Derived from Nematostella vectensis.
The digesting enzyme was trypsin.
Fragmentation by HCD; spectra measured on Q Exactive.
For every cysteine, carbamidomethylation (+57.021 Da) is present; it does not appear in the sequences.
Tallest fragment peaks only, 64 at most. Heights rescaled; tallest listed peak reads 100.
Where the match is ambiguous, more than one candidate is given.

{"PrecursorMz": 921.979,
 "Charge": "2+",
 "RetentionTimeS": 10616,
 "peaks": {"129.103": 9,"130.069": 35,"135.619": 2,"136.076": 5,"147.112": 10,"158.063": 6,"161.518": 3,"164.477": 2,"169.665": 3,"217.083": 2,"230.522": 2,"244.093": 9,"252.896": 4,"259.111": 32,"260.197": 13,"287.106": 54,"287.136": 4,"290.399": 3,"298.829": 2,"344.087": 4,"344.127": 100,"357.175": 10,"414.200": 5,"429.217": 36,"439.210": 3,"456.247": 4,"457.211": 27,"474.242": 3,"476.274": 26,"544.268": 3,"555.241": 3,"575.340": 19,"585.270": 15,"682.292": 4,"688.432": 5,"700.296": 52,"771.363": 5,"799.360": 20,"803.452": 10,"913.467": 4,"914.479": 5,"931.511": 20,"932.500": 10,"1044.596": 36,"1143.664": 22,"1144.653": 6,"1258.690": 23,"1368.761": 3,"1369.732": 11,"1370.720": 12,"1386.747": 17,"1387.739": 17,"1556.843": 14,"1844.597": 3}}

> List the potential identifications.
[+26.0157]-MEGLQDVIQDIVSEIK (high, 90%)

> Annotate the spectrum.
{"b(3)+": 344.127, "b(2)+": 287.106, "b(6)+": 700.296, "y(9)+": 1044.596, "a(4)+": 429.217, "a(1)+": 130.069, "a(2)+": 259.111, "b(4)+": 457.211, "y(4)+": 476.274, "y(11)+": 1258.690, "y(10)+": 1143.664, "b(7)+": 799.360, "y(8)+": 931.511, "y(5)+": 575.340, "y(12)+ 13C": 1387.739, "y(12)+": 1386.747, "b(5)+": 585.270, "y(14)+": 1556.843, "y(2)+": 260.197, "y(12)-NH3+": 1369.732, "y(1)+": 147.112, "LQD internal": 357.175, "y(7)+": 803.452, "QD internal": 244.093, "y(1)-H2O+": 129.103, "b(1)+": 158.063, "GLQD internal": 414.200, "y(8)-NH3+": 914.479, "precursor-NH3++": 913.467, "LQDV internal": 456.247, "b(6)-H2O+": 682.292, "SE internal": 217.083}

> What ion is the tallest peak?
The identity of the m/z 344.127 peak is b(3)+: the first 3 residues (MEG), charge 1+.